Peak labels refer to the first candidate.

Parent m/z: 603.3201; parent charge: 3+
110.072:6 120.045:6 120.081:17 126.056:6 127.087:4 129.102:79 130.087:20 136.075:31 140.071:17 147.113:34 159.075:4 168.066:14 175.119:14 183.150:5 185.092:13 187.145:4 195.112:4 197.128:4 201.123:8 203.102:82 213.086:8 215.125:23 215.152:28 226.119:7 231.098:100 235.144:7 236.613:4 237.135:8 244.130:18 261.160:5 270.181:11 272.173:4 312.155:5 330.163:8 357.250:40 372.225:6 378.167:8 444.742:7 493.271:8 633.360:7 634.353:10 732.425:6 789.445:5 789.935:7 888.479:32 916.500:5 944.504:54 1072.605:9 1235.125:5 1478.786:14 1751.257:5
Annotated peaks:
120.081: imm F
129.102: y1-18
130.087: y1-17
136.075: imm Y
147.113: y1
203.102: a2
213.086: b2-18
231.098: b2
244.130: int. DK
312.155: b3-18
330.163: b3
357.250: y3
372.225: int. DKK
378.167: int. VYD
633.360: y5
732.425: y6
944.504: y8
1072.605: y9
1478.786: y12
Best candidate: TEVYDKKPDVFEPLK (99%)
Modifications: none
Chemical formula: C84H130N18O26
Theoretical neutral mass: 1806.9404 Da
Mass error: -1.0 ppm
Cleavages seen: 8 of 14
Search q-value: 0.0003
Protein match: Carbonic anhydrase (LOC100834303, A0A0Q3GCH7)
Position in protein: 91-105
Species: Brachypodium distachyon
Residues the ladder does not order: T1-E2, Y4-K6, P8-D9, F11-E12, P13-L14

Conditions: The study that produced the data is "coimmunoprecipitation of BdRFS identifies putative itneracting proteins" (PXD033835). The sample under study is from Brachypodium distachyon. Sample details: material: leaf; health: healthy; extract: co-immunoprecipitation eluate, in-gel trypsin digest. Cleaved with trypsin. Source instrument: Q Exactive HF. Charge deconvolution was applied to those fragments whose charge was readable.